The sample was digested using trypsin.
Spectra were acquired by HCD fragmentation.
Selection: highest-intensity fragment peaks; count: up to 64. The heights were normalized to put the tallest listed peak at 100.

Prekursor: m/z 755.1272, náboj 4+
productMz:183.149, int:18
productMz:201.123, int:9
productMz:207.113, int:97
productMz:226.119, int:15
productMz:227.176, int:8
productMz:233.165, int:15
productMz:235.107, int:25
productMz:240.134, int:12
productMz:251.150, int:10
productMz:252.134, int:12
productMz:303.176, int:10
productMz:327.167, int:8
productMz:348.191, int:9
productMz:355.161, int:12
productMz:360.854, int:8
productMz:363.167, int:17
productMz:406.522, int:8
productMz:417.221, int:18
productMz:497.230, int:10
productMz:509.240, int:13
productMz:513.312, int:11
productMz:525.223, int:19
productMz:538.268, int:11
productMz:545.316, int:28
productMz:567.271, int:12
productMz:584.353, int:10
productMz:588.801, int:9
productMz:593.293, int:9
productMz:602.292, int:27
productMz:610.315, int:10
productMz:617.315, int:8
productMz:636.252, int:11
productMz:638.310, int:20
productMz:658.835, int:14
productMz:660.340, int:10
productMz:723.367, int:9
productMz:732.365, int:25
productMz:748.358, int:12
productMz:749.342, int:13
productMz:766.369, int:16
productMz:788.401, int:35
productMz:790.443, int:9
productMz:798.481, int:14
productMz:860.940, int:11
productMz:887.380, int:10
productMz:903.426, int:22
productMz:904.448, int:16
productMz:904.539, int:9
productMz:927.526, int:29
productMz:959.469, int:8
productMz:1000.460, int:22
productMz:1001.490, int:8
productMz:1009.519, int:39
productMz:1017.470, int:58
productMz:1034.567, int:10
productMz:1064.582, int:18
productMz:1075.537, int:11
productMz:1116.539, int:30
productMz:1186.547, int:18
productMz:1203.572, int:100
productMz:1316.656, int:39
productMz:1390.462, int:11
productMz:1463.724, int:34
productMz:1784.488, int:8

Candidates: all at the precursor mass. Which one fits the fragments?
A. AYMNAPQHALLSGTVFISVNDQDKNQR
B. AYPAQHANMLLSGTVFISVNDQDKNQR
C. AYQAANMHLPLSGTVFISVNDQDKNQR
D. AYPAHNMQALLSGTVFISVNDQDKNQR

Which one? C, AYQAANMHLPLSGTVFISVNDQDKNQR.

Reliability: secure, 99%
Ion assignments:
- 1203.57: y10
- 207.11: a2
- 1017.47: y8
- 1316.66: y11
- 1009.52: y18^2
- 788.40: y6
- 1463.72: y12
- 1116.54: y9
- 545.32: y4
- 602.29: y10^2
- 732.37: y12^2
- 235.11: b2
- 1000.46: b9
- 903.43: y7
- 417.22: y3
- 1186.55: y10-NH3
- 363.17: b3
- 904.45: y16^2
- 658.84: y11^2
- 509.24: y8^2
- 860.94: y15^2
- 251.15: int. HL
- 303.18: y2
- 887.38: b8
- 660.34: y5
- 723.37: y12-H2O^2
- 348.19: int. TVF
- 201.12: int. LS